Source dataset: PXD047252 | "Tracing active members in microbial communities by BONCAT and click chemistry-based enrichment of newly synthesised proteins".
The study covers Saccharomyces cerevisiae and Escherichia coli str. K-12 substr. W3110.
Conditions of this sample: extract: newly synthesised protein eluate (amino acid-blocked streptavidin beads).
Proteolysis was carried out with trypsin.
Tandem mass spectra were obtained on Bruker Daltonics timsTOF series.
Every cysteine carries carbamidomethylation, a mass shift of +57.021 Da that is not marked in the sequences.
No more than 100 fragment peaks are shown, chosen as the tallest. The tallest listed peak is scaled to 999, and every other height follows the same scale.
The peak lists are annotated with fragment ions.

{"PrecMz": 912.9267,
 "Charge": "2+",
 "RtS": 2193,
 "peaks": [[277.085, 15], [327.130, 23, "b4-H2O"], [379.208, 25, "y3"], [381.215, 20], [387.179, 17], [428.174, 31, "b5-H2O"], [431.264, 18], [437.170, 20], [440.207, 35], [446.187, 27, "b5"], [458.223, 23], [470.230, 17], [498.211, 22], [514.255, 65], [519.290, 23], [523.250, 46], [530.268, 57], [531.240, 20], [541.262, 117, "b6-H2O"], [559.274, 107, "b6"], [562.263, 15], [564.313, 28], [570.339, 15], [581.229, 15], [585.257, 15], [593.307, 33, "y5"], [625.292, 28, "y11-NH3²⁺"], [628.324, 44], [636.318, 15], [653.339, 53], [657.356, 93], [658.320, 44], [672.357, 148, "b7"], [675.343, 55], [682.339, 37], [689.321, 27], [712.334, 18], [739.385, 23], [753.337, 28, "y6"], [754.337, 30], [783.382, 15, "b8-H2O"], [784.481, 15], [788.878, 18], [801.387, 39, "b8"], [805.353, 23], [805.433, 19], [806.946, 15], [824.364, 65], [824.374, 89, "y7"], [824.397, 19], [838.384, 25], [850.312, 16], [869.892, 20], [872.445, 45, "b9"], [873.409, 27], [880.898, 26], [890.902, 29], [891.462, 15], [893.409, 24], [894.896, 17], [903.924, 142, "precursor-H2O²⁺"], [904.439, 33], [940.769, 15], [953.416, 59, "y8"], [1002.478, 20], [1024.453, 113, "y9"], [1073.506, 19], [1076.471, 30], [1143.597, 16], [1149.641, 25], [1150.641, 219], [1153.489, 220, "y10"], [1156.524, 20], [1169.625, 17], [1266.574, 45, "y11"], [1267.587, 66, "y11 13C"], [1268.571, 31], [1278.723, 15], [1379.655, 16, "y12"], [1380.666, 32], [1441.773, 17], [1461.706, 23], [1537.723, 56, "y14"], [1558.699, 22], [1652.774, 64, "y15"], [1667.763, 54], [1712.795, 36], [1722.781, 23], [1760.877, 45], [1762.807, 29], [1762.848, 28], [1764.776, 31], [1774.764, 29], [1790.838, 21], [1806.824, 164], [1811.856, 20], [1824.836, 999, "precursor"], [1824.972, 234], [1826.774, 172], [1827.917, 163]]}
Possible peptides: {"TADGTLIEAEACDVGFR": "99%"}
Modifications: only the fixed ones
Molecular formula: C76H121N21O29S
Precursor mass error: +1.6 ppm
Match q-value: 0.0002
Protein: Beta-galactosidase (lacZ, Q8X685)
Organism: Escherichia coli
Termini: one end was not made by the enzyme